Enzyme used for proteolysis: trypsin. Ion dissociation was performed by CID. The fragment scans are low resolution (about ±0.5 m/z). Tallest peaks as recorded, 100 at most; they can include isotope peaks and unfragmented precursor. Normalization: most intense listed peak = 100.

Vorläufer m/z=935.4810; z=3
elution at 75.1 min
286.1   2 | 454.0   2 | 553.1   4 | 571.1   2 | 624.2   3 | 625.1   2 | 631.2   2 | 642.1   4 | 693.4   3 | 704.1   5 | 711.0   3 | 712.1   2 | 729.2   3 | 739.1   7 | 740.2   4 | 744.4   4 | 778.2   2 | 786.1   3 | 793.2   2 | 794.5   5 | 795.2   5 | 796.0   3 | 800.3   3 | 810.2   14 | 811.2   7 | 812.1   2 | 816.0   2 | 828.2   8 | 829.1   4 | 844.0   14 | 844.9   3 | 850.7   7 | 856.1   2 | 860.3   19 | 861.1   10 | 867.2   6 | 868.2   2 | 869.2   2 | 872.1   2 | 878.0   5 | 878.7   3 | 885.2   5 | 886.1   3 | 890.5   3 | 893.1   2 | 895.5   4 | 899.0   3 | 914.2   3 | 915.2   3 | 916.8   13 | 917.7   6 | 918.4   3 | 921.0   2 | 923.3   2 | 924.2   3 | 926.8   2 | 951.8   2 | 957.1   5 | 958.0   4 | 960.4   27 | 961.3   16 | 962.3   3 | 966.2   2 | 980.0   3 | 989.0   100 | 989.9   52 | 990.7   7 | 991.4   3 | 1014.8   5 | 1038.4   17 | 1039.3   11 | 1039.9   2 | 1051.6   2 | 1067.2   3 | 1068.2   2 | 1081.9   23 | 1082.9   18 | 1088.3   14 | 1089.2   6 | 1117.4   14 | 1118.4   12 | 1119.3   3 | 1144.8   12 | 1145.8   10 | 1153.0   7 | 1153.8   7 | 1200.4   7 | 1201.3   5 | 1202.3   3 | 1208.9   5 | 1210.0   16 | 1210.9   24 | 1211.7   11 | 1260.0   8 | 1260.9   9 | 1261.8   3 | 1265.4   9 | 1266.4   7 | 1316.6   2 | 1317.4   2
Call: TALVDAASVGSLMTTTEAAVVEAPKDEK (99%)
Calculated mass: 2803.4161 Da
Explained intensity: 34%
Cleavages seen: 10 of 27
Neutral mass: 2803.421 Da
Annotated peaks: [(989.0, "y19++"), (960.4, "y18++"), (1210.9, "y24++"), (1081.9, "y21++"), (860.3, "y16++ or b18++"), (1038.4, "y20++"), (1117.4, "y22++"), (916.8, "y17++"), (1265.4, "b26++"), (1260.0, "y25++"), (744.4, "y14++")]